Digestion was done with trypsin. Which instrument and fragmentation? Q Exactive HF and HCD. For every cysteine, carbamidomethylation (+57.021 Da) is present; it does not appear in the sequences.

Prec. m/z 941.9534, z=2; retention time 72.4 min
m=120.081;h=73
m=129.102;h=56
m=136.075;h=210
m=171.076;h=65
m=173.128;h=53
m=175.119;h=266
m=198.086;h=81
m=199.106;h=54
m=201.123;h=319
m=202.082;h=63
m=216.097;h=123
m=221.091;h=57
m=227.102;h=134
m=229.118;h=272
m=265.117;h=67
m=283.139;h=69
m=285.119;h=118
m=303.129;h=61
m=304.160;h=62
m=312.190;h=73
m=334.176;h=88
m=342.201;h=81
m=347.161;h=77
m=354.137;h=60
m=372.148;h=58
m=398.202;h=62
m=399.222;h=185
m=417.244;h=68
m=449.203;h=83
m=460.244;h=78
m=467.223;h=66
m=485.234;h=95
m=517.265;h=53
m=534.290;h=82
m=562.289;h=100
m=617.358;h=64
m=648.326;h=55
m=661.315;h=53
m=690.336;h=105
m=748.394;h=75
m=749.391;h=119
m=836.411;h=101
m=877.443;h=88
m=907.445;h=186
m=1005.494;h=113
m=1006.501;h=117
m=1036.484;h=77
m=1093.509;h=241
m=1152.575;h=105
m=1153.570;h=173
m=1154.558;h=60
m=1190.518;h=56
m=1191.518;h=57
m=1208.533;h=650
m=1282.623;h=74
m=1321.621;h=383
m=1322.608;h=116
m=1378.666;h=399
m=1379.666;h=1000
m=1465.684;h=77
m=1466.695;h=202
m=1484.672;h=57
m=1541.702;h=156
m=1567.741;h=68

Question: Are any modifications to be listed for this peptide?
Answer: Yes. Mods: deamidation on N7.

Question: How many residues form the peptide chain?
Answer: Residue count: 18.

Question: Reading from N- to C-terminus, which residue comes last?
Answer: Arginine, written R.

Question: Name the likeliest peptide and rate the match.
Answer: DLLGYLN[+0.9840]GEASTSASIDR - near certain, 99%

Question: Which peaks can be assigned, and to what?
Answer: 136.075 [immonium Y], 175.119 [y1], 201.123 [a2], 221.091 [internal-GY], 229.118 [b2], 334.176 [internal-LGY], 342.201 [b3], 399.222 [b4], 449.203 [internal-GYLN[+0.9840]], 534.290 [a5], 562.289 [b5], 648.326 [y6], 661.315 [y13++], 836.411 [y8], 907.445 [y9], 1036.484 [y10], 1093.509 [y11], 1190.518 [y12-H2O], 1191.518 [y12-NH3], 1208.533 [y12], 1321.621 [y13], 1322.608 [b13], 1484.672 [y14], 1541.702 [y15]

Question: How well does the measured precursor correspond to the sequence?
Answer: The calculated m/z equals 941.9551; accordingly, the error equals -1.8 ppm.

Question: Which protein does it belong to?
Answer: Parafibromin (Cdc73, Q8JZM7), residues 93 to 110.

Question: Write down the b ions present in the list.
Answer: b2, b3, b4, b5 and b13.